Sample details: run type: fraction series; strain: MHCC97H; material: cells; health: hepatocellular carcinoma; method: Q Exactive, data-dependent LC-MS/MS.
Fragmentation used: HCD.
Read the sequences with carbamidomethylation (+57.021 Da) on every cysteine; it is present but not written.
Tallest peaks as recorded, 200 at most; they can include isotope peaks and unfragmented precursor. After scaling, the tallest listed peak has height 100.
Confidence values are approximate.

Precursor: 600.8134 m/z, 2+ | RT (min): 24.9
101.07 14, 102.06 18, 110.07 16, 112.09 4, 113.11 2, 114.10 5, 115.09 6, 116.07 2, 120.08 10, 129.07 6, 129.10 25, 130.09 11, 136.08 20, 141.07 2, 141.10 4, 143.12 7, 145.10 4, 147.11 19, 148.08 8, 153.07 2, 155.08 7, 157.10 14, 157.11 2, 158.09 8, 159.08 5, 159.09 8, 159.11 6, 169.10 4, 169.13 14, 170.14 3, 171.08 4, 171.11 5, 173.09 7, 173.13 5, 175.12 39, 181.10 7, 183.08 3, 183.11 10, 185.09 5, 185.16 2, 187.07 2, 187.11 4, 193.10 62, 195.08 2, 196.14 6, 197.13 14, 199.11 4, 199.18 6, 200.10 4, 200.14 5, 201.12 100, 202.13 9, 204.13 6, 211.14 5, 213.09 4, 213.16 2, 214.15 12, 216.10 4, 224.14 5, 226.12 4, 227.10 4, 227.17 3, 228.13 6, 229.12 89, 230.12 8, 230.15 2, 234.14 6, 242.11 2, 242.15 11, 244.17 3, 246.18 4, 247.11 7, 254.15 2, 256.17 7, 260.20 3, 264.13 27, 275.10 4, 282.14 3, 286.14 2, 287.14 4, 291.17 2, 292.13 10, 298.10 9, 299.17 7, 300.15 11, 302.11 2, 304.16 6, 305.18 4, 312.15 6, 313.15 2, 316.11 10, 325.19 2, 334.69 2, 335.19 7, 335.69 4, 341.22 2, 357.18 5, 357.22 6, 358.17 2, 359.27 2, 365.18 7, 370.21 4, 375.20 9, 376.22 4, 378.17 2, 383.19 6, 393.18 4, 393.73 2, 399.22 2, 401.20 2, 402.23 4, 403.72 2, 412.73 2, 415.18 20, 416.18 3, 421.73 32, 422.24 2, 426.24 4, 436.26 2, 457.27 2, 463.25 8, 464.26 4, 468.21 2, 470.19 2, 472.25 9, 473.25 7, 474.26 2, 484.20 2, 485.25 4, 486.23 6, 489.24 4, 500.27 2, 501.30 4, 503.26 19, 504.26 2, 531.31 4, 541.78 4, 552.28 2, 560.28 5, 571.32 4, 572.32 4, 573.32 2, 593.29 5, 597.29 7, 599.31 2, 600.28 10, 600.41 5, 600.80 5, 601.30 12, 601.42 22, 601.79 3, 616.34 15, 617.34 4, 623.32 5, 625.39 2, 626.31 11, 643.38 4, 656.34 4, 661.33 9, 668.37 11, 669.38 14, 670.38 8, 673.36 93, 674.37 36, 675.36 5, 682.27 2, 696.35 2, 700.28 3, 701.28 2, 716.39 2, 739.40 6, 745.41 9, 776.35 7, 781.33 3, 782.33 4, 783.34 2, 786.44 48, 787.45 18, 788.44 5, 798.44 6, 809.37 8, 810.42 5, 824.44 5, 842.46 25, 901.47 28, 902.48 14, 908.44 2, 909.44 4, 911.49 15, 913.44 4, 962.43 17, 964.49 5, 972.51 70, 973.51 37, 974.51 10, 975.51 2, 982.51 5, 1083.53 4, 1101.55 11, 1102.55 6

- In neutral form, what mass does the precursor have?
  First m/z − 1.00728, then × 2: 1199.612 Da.

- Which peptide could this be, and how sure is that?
  VEADIGIQAER
Estimated confidence: 99%

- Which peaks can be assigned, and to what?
  y_1 (175.12), y_2 (304.16), y_3 (375.20), y_4 (503.26), y_5 (616.34), y_6 (673.36), y_7 (786.44), y_7++ (393.73), y_8 (901.47), y_9 (972.51), y_10 (1101.55), b_2 (229.12), b_3 (300.15), b_4 (415.18), y_1-H2O (157.11), y_1-NH3 (158.09), y_2-NH3 (287.14), y_3-NH3 (358.17), y_4-H2O (485.25), y_4-NH3 (486.23), y_6-NH3 (656.34), y_10-H2O (1083.53), b_3-H2O (282.14), a_2 (201.12), internal IG-CO (143.12), internal AD-CO (159.08), internal IG (171.11), internal AD (187.07), internal QA (200.10), internal IQ-CO (214.15), internal IQ (242.15), internal DIG (286.14), internal EAD-H2O (298.10), internal GIQ (299.17), internal EAD (316.11), internal ADIG (357.18), internal GIQA (370.21), internal DIGI (399.22), Imm-Q (101.07), Imm-E (102.06), Imm-R-NH3 (112.09), a_2 13C (202.13), b_2 13C (230.12), b_4 13C (416.18), y_4 13C (504.26), y_5 13C (617.34), y_6 13C (674.37), y_7 13C (787.45), y_8 13C (902.48), y_9 13C (973.51), y_9 13C2 (974.51), y_9 13C3 (975.51), y_10 13C (1102.55)

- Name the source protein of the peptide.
  Spectrin beta chain, non-erythrocytic 1 (SPTBN1, Q01082), residues 573 to 583.